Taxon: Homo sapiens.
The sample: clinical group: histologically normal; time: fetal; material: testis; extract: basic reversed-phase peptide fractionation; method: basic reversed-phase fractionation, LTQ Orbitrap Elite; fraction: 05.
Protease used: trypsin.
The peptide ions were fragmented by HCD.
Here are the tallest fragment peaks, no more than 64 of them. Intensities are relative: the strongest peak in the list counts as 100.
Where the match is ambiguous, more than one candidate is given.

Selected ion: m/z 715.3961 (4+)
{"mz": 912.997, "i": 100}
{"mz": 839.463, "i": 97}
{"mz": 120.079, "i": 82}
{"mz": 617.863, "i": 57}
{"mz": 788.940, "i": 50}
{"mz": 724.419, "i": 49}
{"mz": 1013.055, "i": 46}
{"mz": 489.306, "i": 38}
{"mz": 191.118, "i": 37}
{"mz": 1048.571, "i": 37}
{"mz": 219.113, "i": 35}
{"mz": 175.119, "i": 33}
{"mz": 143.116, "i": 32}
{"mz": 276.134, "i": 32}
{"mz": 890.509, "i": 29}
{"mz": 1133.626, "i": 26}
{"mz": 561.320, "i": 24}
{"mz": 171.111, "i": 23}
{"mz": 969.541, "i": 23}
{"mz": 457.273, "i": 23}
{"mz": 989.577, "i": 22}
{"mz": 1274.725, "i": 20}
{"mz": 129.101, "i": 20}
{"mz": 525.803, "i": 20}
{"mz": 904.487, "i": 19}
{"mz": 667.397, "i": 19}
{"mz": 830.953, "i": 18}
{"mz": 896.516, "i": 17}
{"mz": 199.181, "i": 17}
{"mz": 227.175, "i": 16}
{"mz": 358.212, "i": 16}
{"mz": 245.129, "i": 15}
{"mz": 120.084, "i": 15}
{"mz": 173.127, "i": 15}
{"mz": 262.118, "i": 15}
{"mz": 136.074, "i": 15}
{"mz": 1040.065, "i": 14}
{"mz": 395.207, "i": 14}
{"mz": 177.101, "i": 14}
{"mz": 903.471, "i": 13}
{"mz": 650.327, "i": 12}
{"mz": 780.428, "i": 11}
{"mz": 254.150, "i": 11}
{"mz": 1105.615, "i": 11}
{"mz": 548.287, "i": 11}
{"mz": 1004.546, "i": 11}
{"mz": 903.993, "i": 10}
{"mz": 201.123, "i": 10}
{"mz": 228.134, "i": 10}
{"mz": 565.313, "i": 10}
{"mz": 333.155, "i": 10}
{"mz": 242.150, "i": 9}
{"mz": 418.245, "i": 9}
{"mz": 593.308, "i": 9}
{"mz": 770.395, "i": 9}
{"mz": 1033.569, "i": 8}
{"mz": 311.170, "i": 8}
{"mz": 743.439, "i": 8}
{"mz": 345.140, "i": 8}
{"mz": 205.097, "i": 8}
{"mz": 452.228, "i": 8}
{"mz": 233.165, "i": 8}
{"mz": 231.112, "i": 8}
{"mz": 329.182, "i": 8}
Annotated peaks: 175.119 y1 +R, 457.273 y7^2+, 525.803 y8^2+ +H, 561.320 y9^2+ +A, 617.863 y10^2+ +L, 667.397 y11^2+ +V, 724.419 y12^2+ +N, 788.940 y13^2+ +E, 839.463 y14^2+ +T, 912.997 y15^2+ +F, 969.541 y16^2+ +L, 1013.055 y17^2+ +S, 1048.571 y18^2+ +A, 1133.626 y20^2+ +GL, 219.113 b2 +FA, 276.134 b3 +G, 593.308 b6 +FGI, 650.327 b7 +G, 896.516 y7-NH3, 1033.569 y8-NH3, 780.428 y13-NH3^2+, 830.953 y14-NH3^2+, 903.993 y15-H2O^2+, 1004.546 y17-NH3^2+, 1040.065 y18-NH3^2+, 903.471 b10-H2O, 191.118 a2, 565.313 a6, 143.116 internal GI-CO, 171.111 internal GI, 173.127 internal SL-CO, 177.101 internal GF-CO, 201.123 internal SL, 205.097 internal GF, 228.134 internal GIG, 242.150 internal GLA, 262.118 internal GFG, 329.182 internal GLAS, 333.155 internal AGFG, 345.140 internal TEN, 120.079 imm. F, 904.487 y15-H2O^2+ 13C
Top candidate: FAGFGIGLASLFTENVLAHPC(+57.02)IVLRR, 0.99
Error: +4.5 ppm | Protein match: Mitochondrial outer membrane protein SLC25A46 (SLC25A46, Q96AG3) | Location: 100-125 | Order taken from the database: F1-A2, F4-I6, P20-R25